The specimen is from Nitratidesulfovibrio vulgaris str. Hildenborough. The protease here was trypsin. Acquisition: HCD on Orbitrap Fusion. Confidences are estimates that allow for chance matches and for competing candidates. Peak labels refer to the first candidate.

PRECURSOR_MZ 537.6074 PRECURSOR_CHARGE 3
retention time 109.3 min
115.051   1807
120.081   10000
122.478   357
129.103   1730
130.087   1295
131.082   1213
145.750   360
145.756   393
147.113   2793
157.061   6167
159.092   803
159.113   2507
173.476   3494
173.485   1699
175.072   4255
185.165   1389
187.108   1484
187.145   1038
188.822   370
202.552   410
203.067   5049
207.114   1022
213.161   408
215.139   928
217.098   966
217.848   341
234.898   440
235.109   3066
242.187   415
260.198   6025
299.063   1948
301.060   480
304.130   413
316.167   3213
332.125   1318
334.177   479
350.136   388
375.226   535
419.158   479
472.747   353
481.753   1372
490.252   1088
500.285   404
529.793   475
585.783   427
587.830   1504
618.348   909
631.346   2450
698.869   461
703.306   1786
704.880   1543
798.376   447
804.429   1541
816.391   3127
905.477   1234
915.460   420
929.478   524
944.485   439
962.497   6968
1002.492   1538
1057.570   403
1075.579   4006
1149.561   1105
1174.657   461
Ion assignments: imm. F 120.081, y1-18 129.103, y1-17 130.087, y1 147.113, imm. W 159.092, int SV-28 159.113, a2 175.072, int VI-28 185.165, int SV 187.108, b2 203.067, int FS-28 207.114, int VI 213.161, int FS-18 217.098, int FS 235.109, y2-18 242.187, y2 260.198, int FSV-18 316.167, b3-18 332.125, int FSV 334.177, b3 350.136, y3 375.226, b4-18 419.158, y8-18(2+) 472.747, y8(2+) 481.753, y4 490.252, y10(2+) 587.830, y5 618.348, y11(2+) 631.346, y12(2+) 704.880, y6 804.429, y7 905.477, y8-18 944.485, y8 962.497, y9-18 1057.570, y9 1075.579, y10 1174.657
ID: SDFSVIGTWKDDIK (prob. 99%)
Molecular formula: C73H111N17O24
Error: +1.0 ppm
Taxon: Nitratidesulfovibrio vulgaris
Order not fixed by the main ion series: S1-D2